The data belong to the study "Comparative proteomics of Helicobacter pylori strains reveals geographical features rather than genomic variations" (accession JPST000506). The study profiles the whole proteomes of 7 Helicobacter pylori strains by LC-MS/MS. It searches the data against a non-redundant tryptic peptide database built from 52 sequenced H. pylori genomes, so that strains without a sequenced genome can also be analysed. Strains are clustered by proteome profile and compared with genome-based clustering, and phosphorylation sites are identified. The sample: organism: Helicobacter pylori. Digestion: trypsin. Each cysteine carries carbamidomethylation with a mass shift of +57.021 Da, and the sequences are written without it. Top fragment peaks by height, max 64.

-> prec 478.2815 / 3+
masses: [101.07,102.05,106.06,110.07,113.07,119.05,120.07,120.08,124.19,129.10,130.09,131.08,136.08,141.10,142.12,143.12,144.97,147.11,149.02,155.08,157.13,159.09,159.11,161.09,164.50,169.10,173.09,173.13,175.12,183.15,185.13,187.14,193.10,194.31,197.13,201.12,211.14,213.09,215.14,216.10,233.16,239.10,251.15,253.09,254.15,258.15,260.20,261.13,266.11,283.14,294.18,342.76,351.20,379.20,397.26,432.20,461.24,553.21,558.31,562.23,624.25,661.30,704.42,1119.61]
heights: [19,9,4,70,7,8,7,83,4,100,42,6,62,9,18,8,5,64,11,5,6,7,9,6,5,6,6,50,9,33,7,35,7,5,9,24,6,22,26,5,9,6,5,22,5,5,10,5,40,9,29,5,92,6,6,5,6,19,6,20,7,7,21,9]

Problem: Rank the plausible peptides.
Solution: ITVSTNLGHLHIK 99%

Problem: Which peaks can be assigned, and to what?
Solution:
129.10: y1-H2O
110.07: imm H
147.11: y1
130.09: y1-NH3
187.14: a2
215.14: b2
704.42: y6
260.20: y2
197.13: b2-H2O
397.26: y3

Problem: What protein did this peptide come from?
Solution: CusA/CzcA family heavy metal efflux RND transporter (C2842_04975, A0AAN1MWU2, Helicobacter pylori), residues 244 to 256; it is shared, with other genes numbering 37.

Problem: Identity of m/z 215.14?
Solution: m/z 215.14 is b2: the first 2 residues (IT), charge 1+.

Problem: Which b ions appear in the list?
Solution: b2.

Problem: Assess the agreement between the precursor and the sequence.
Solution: Compared with the calculated m/z (478.2805), the error amounts to +2.0 ppm.